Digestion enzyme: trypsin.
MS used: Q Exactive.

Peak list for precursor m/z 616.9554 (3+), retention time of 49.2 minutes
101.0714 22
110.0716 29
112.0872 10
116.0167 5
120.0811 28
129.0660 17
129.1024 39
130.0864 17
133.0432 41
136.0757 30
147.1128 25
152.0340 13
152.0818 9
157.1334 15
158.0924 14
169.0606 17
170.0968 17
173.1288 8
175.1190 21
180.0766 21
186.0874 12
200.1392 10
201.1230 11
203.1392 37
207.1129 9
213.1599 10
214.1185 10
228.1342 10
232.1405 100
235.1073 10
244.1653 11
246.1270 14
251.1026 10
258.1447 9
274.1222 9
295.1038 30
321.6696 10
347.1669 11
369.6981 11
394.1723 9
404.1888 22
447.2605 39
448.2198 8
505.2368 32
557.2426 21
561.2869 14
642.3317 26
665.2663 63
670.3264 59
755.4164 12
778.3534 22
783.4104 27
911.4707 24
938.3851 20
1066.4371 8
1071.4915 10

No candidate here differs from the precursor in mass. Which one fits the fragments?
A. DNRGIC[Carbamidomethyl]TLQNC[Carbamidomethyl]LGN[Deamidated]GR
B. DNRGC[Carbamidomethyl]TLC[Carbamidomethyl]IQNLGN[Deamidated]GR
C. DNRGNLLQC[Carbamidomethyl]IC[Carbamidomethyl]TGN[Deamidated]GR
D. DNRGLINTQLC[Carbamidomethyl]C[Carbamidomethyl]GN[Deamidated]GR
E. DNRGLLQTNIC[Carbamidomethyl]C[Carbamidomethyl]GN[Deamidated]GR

Answer: C, DNRGNLLQC[Carbamidomethyl]IC[Carbamidomethyl]TGN[Deamidated]GR.

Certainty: 0.99
Ions assigned:
101.07 immonium Q
112.09 immonium R-NH3
133.04 immonium C(cam)
158.09 y_1-NH3
175.12 y_1
232.14 y_2
347.17 y_3
404.19 y_4
505.24 y_5
557.24 b_5
642.33 a_6
665.27 y_6
670.33 b_6
755.42 a_7
778.35 y_7
783.41 b_7
911.47 b_8
938.39 y_8
1066.44 y_9
1071.49 b_9